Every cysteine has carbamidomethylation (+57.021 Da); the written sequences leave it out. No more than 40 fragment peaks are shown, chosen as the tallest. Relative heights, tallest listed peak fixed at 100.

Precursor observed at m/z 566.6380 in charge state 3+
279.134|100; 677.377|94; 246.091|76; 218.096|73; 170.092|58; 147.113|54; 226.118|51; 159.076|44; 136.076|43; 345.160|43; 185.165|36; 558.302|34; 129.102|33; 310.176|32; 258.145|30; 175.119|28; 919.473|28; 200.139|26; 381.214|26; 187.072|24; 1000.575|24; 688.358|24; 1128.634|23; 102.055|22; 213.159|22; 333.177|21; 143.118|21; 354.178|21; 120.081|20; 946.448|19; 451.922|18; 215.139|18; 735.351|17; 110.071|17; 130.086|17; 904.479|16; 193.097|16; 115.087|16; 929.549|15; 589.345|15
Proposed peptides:
  NMVPQQALVIRN(+0.98)GEK - 0.95
Mods: deamidation on N12
Chemical formula: C72H124N22O23S
Share of listed intensity explained: 43%
Cleavages seen: 7 of 14
Organism: Homo sapiens
Observed mass: 1696.892 Da
Residues the ladder does not order: N1-M2, P4-Q5, L8-N12, G13-E14
Fragment matches: 102.055: E immonium, 129.102: y1-H2O+, 130.086: y1-NH3+, 147.113: y1+, 218.096: a2+, 246.091: b2+, 258.145: y2-H2O+, 333.177: y3+, 345.160: b3+, 354.178: PQQ internal, 451.922: y12+++, 677.377: y12++, 929.549: y8+, 1000.575: y9+, 1128.634: y10+

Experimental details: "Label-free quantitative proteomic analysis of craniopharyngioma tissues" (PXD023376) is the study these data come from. Sample source (organism): Homo sapiens. Recorded for this sample: material: tumor tissue; clinical group: papillary craniopharyngioma. The protease here was trypsin. Instrument used: Q Exactive Plus. Fragmentation used: HCD.